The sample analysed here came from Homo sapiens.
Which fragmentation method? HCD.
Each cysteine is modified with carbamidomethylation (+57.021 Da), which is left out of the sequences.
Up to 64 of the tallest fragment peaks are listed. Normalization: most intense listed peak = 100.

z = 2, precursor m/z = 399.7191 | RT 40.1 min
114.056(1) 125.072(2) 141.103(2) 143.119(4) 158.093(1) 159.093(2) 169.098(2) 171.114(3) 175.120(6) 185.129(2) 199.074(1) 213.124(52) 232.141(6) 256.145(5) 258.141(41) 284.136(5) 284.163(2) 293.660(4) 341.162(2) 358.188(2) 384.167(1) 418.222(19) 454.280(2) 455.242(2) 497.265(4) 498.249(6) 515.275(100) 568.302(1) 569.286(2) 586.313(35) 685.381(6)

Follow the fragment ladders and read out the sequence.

Since the precursor at m/z 399.7191 has charge 2+, its neutral mass is 797.424 Da.

We read the y series from the C-terminus, starting from water plus a proton (19.018):
y1 175.120: +156.102 = R
y2 232.141: +57.021 = G
y3 418.222: +186.081 = W
y4 515.275: +97.053 = P
y5 586.313: +71.038 = A
y6 685.381: +99.068 = V
The gap from the last y ion to the whole peptide (MH+) is 113.05, which corresponds to A with the terminal +42.01

The b series goes from the N-terminus, and its starting value is a proton (1.007):
b1 114.056: +113.049 = A with the terminal +42.01
b2 213.124: +99.068 = V
b3 284.163: +71.039 = A

Assigned peptide (ac)-AVAPWGR, theoretical mass 797.418 Da.

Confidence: near certain
Peak annotations: 175.120 (y1), 232.141 (y2), 418.222 (y3), 515.275 (y4), 258.141 (y4(2+)), 586.313 (y5), 293.660 (y5(2+)), 685.381 (y6), 114.056 (b1), 213.124 (b2), 284.163 (b3), 158.093 (y1-17), 497.265 (y4-18), 498.249 (y4-17), 569.286 (y5-17), 185.129 (a2), 141.103 (internal AP-28), 143.119 (internal VA-28), 169.098 (internal AP), 171.114 (internal VA), 341.162 (internal PWG), 159.093 (Imm-W)